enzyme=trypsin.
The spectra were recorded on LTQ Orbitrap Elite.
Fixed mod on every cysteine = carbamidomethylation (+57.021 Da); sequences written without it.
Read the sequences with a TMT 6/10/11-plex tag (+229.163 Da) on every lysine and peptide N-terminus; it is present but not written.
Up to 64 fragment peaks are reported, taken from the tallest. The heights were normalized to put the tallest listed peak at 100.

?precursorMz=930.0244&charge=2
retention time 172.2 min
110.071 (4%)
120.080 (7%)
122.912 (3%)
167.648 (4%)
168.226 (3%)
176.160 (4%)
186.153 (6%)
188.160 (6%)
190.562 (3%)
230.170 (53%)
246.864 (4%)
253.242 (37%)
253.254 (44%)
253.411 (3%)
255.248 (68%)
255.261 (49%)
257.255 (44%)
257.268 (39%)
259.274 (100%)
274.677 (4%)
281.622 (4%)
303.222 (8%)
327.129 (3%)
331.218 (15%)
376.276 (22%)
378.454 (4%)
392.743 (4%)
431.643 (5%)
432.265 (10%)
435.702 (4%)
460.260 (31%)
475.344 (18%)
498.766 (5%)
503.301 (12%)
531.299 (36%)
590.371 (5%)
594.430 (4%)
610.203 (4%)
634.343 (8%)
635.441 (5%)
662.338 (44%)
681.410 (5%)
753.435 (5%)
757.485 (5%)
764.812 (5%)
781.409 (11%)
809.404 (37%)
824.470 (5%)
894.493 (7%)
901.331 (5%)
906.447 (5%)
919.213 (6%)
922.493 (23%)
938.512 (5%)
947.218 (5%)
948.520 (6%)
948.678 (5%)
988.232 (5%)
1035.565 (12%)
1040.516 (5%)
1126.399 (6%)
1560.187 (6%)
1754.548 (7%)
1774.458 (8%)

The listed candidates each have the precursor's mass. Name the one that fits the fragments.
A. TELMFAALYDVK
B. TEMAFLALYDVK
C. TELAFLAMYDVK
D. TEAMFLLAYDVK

D = TEAMFLLAYDVK. The counts of b and y ions that match are 7 for A, 9 for B, 6 for C and 12 for D.

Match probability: 0.99
Fragment ions: 376.276: y1, 475.344: y2, 590.371: y3, 753.435: y4, 824.470: y5, 331.218: b1, 460.260: b2, 531.299: b3, 662.338: b4, 809.404: b5, 922.493: b6, 1035.565: b7, 303.222: a1, 432.265: a2, 503.301: a3, 634.343: a4, 781.409: a5, 894.493: a6, 120.080: Imm-F, 230.170: cleaved tag